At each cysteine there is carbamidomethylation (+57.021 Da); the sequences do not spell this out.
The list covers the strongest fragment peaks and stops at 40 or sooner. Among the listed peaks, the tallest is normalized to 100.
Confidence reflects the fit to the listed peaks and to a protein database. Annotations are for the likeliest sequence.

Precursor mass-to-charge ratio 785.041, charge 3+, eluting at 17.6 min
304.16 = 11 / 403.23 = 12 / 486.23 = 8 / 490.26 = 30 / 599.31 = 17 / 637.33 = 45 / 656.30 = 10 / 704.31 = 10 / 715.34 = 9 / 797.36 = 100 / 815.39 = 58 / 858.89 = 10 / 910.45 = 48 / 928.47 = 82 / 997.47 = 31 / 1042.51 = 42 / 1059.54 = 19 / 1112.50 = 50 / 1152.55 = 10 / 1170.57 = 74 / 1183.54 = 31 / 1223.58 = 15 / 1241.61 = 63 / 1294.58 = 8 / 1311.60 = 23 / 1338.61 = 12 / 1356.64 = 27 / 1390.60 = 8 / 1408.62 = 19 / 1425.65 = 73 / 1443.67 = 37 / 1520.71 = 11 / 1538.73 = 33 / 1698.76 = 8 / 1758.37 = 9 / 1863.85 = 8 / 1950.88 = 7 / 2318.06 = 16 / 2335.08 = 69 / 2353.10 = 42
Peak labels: 797.36 [y6], 928.47 [b8], 1170.57 [b10], 1425.65 [y12], 1241.61 [b11], 815.39 [b7], 1112.50 [y9], 910.45 [y7], 637.33 [y5], 1042.51 [b9], 2353.10 [precursor], 1443.67 [b13], 1538.73 [y13], 1183.54 [y10], 997.47 [y8], 490.26 [y4], 1356.64 [b12], 1311.60 [y11], 1408.62 [y12-NH3], 599.31 [b5], 403.23 [y3], 304.16 [y2], 1520.71 [y13-H2O], 656.30 [y11^2], 704.31 [y12-H2O^2], 858.89 [b15^2], 1863.85 [b16], 1698.76 [b15-H2O], 486.23 [b4], 1950.88 [b17]
Ranked matches: {"RAEEIDTINQADSLCFSVER": 0.99}
Modified residues: only the fixed ones
Chemical formula: C97H157N29O37S
Matched intensity: 86%
Bonds covered: 14 of 19
Protein's organism: Akkermansia muciniphila
Neutral mass: 2352.101 Da

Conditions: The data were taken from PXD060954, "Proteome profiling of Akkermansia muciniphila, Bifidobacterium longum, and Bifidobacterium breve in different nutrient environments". The sample was sourced from Akkermansia muciniphila ATCC BAA-835. Digested with trypsin. Instrument for these spectra: timsTOF Pro.